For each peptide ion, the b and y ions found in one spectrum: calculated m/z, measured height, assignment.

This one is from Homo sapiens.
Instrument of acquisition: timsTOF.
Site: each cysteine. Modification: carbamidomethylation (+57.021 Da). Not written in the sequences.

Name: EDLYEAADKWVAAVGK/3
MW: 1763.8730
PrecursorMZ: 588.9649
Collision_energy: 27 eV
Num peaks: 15
358.161 30 b3
374.240 31 y4
445.277 34 y5
487.277 28 y9^2+
522.795 100 y10^2+
544.345 22 y6
558.314 62 y11^2+
622.835 50 y12^2+
704.367 31 y13^2+
721.304 24 b6
730.425 43 y7
760.909 56 y14^2+
818.422 29 y15^2+
973.547 28 y9
1221.542 17 b10

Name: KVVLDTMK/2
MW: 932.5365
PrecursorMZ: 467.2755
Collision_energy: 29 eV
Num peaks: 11
278.153 16 y2
327.239 49 b3
379.201 50 y3
440.323 23 b4
494.228 13 y4
555.350 23 b5
607.312 26 y5
656.398 16 b6
706.380 100 y6
787.438 19 b7
805.449 72 y7

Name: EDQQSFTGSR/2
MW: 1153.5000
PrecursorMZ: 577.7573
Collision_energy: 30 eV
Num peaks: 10
319.172 91 y3
373.135 28 b3
420.220 84 y4
501.194 18 b4
567.289 36 y5
588.226 21 b5
654.321 100 y6
735.294 11 b6
782.379 88 y7
910.438 37 y8

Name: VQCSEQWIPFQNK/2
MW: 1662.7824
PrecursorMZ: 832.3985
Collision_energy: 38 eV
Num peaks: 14
261.156 45 y2
388.165 61 b3
389.214 86 y3
475.197 94 b4
536.283 71 y4
604.240 63 b5
633.336 100 y5
732.298 48 b6
746.420 84 y6
918.377 55 b7
932.499 24 y7
1031.462 51 b8
1060.557 46 y8
1276.632 34 y10

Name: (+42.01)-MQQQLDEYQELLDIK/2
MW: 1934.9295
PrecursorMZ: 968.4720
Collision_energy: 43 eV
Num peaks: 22
260.197 16 y2
302.117 79 b2
375.224 100 y3
430.175 45 b3
488.308 60 y4
558.234 23 b4
601.392 46 y5
671.318 24 b5
730.435 45 y6
786.345 26 b6
858.493 31 y7
915.388 27 b7
1021.556 24 y8
1078.451 27 b8
1150.599 29 y9
1206.510 23 b9
1265.626 29 y10
1335.552 22 b10
1378.710 16 y11
1448.636 24 b11
1506.769 17 y12
1634.827 27 y13

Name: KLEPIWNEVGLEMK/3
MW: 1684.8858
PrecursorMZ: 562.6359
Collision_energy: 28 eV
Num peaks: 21
260.644 62 y4^2+
278.153 23 y2
371.229 58 b3
384.226 56 b6^2+
468.282 65 b4
505.769 66 b8^2+
520.280 28 y4
577.301 89 y5
581.366 32 b5
583.814 20 b10^2+
676.370 49 y6
722.861 35 y12^2+
767.445 14 b6
770.397 14 b13^2+
779.403 45 y13^2+
805.412 100 y7
881.488 51 b7
919.455 32 y8
1010.531 42 b8
1109.599 37 b9
1166.620 26 b10

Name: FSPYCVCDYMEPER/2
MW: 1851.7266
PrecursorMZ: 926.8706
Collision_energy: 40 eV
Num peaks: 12
332.160 49 b3
401.214 40 y3
495.224 36 b4
530.257 98 y4
655.254 47 b5
661.297 36 y5
754.323 47 b6
824.361 100 y6
939.388 37 y7
1099.418 29 y8
1358.517 51 y10
1521.581 45 y11

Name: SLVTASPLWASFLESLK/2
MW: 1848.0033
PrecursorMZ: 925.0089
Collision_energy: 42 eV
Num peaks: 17
201.123 93 b2
260.197 66 y2
300.192 66 b3
347.229 70 y3
472.277 55 b5
476.271 50 y4
559.309 84 b6
589.356 56 y5
736.424 100 y6
823.456 42 y7
894.493 29 y8
955.525 19 b9
1080.572 80 y9
1193.656 56 y10
1290.709 39 y11
1377.741 23 y12
1448.778 35 y13

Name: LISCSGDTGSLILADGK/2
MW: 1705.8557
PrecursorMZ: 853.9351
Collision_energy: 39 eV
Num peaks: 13
227.175 100 b2
503.282 50 y5
616.366 63 y6
729.451 55 y7
733.319 65 b7
873.504 75 y9
978.420 91 b10
1091.504 30 b11
1146.600 55 y12
1233.632 54 y13
1393.663 59 y14
1480.695 35 y15
1503.736 31 b15

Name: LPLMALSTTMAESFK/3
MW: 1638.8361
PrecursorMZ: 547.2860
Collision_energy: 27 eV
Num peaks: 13
381.213 42 y3
407.194 100 y7^2+
457.718 49 y8^2+
510.256 17 y4
526.306 9 b5
581.293 70 y5
639.390 19 b6
712.333 99 y6
726.422 35 b7
813.381 18 y7
914.429 26 y8
928.517 40 b9
1001.461 28 y9

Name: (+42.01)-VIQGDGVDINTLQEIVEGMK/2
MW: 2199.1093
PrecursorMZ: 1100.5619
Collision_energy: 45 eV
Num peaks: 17
383.229 91 b3
440.250 74 b4
464.217 98 y4
555.277 65 b5
563.286 78 y5
612.299 100 b6
711.367 70 b7
805.412 96 y7
826.394 93 b8
933.471 85 y8
939.478 46 b9
1046.555 44 y9
1053.521 88 b10
1147.603 61 y10
1261.646 31 y11
1374.730 48 y12
1489.757 55 y13

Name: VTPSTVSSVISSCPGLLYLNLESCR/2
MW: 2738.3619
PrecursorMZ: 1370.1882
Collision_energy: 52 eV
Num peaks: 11
422.182 72 y3
585.324 56 b6
778.351 87 y6
858.457 50 b9
891.435 59 y7
971.541 41 b10
1054.499 51 y8
1058.573 49 b11
1167.583 49 y9
1305.635 100 b13
1434.741 37 y12

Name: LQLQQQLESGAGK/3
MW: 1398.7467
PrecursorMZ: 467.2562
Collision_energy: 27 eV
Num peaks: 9
242.150 47 b2
355.234 24 b3
459.238 19 y9^2+
523.267 50 y10^2+
579.809 100 y11^2+
611.351 17 b5
643.839 50 y12^2+
661.352 8 y7
1045.527 25 y10

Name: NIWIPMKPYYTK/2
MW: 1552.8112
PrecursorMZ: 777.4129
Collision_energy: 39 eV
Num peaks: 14
228.134 36 b2
248.160 21 y2
411.224 16 y3
414.214 96 b3
527.298 100 b4
624.350 24 b5
671.340 63 y5
799.435 24 y6
930.475 24 y7
1027.528 78 y8
1140.612 19 y9
1143.602 37 b9
1306.665 17 b10
1326.692 19 y10